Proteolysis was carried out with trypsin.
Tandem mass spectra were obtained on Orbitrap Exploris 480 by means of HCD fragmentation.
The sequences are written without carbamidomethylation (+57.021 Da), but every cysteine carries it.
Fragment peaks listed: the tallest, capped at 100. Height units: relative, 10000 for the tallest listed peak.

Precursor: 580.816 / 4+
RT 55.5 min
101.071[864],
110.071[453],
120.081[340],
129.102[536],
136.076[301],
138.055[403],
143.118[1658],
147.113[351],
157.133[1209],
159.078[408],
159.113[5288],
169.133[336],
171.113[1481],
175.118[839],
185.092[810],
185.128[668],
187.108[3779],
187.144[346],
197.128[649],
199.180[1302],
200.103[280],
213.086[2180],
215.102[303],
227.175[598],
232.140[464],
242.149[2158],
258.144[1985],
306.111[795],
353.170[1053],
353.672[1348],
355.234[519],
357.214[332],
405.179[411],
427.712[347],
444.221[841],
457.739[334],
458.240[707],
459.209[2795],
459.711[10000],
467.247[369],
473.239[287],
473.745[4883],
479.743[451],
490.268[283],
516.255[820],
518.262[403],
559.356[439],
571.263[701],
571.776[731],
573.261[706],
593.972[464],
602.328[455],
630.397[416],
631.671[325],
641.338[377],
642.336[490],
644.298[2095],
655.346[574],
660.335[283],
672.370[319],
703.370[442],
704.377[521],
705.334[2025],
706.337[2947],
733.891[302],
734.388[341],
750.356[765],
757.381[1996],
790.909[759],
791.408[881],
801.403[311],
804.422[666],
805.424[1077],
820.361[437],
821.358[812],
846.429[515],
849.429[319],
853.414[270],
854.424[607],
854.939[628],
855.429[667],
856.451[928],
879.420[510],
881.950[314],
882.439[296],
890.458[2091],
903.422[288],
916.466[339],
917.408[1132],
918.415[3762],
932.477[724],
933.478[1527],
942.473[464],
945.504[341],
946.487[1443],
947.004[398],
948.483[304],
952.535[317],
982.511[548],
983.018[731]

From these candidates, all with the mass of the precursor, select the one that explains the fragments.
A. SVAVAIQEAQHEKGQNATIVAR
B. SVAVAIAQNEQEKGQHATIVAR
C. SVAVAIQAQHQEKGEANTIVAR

B = SVAVAIAQNEQEKGQHATIVAR.

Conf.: secure, 99%
Identified fragments: imm Q at 101.07, imm H at 110.07, a2 at 159.11, y1 at 175.12, b2 at 187.11, AVA internal at 242.15, b3 at 258.14, b4 at 357.21, y5 at 559.36, y16(3+) at 593.97, y6 at 630.40, y17(3+) at 631.67, y18(3+) at 655.35, y13(2+) at 733.89, y13(2+) 13C at 734.39, y14(2+) at 790.91, y14(2+) 13C at 791.41, y15-NH3(2+) at 846.43, y15(2+) at 854.94, y16-NH3(2+) at 881.95, y16(2+) at 890.46, y17(2+) at 947.00, y9 at 952.54, y18(2+) at 982.51, y18(2+) 13C at 983.02
Likely interfering peptide: LIQTTGGLAER (2+, m/z 579.82): b2 at 227.18, b3 at 355.23, y6 at 602.33, y7 at 703.37, y8 at 804.42, y9 at 932.48